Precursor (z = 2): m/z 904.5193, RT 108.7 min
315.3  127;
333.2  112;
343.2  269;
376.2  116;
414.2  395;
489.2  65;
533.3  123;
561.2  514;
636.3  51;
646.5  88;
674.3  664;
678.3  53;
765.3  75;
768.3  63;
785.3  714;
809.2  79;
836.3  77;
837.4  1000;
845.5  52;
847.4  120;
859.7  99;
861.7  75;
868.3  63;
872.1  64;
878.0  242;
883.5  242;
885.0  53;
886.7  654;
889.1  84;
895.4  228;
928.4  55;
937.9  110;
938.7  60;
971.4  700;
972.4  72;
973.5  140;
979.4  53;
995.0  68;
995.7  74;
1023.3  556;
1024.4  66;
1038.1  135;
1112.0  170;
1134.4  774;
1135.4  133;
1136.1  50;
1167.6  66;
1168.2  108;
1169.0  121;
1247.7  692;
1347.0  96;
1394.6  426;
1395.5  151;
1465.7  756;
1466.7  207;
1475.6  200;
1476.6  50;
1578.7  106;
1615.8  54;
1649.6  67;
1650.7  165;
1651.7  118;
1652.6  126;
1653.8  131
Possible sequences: {"[+229.1629]-IAFLYWPLLESAR": "very strong"}
PTMs: a TMT 6/10/11-plex tag on the N-terminus | Elemental formula: C86[13C]4H135N18[15N]O20 | Calculated monoisotopic mass: 1807.0235 Da | Precursor error: +0.3 ppm | Source protein: Calsyntenin-3 (Clstn3, Q99JH7) | Precursor neutral mass: 1807.024 Da
Peak assignments: 333.2 y3 +SAR | 785.3 y7 | 971.4 y8 +W | 1134.4 y9 +Y | 1247.7 y10 +L | 1394.6 y11 +F | 1465.7 y12 +A | 343.2 b1 +[+229.1629]-I | 414.2 b2 +A | 561.2 b3 +F | 674.3 b4 +L | 837.4 b5 +Y | 1023.3 b6 +W | 1475.6 b10 | 768.3 y7-NH3 | 1615.8 b12-H2O | 315.3 a1 | 533.3 a3 | 646.5 a4 | 895.4 p-H2O++ | 972.4 y8 13C | 1024.4 b6 13C | 1135.4 y9 13C | 1395.5 y11 13C | 1466.7 y12 13C | 1476.6 b10 13C

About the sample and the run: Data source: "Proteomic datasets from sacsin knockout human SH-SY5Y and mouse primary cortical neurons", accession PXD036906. Species: Mus musculus. The digest was prepared with trypsin. These are CID spectra. Fragments were measured at unit resolution, so match them within 0.5 m/z.